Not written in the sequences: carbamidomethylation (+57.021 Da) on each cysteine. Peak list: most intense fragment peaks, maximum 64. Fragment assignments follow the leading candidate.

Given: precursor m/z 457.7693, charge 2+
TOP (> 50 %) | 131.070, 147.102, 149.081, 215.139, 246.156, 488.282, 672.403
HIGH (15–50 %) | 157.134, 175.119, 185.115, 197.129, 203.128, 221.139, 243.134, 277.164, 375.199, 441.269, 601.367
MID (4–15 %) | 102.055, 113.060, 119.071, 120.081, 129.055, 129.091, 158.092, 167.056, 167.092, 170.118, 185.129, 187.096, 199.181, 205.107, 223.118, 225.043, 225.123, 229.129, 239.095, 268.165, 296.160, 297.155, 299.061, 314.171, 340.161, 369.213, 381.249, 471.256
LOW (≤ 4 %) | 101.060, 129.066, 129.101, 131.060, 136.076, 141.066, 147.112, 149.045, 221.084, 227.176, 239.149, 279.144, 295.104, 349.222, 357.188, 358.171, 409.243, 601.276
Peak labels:
* 102.055 = a1
* 157.134 = internal LA-CO
* 158.092 = y1-NH3
* 175.119 = y1
* 185.129 = internal LA
* 199.181 = internal IL-CO
* 215.139 = a2
* 225.123 = b2-H2O
* 227.176 = internal IL
* 229.129 = y2-NH3
* 243.134 = b2
* 246.156 = y2
* 296.160 = b3-H2O
* 314.171 = b3
* 357.188 = y3-H2O
* 358.171 = y3-NH3
* 375.199 = y3
* 409.243 = b4-H2O
* 471.256 = y4-NH3
* 488.282 = y4
* 601.367 = y5
* 672.403 = y6
Possible sequences:
* ELAILEAR | 99%
Modifications: none | Chemical formula: C40H71N11O13 | Share of listed intensity explained: 47% | Bond coverage: 6 of 7 | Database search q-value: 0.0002 | Source protein: Central pair complex 1 (CPC1, Q6J4H1) | Position in protein: 1447-1454 | Taxon: Chlamydomonas reinhardtii | Precursor neutral mass: 913.524 Da

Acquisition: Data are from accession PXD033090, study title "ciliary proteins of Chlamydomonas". The sample was prepared from Chlamydomonas reinhardtii. Recorded for this sample: strain: 21gr (CC-1690, mt+); genotype: wild type; material: cilia. Peptides were generated by digestion with trypsin. MS2 spectra: HCD, acquired on Q Exactive HF.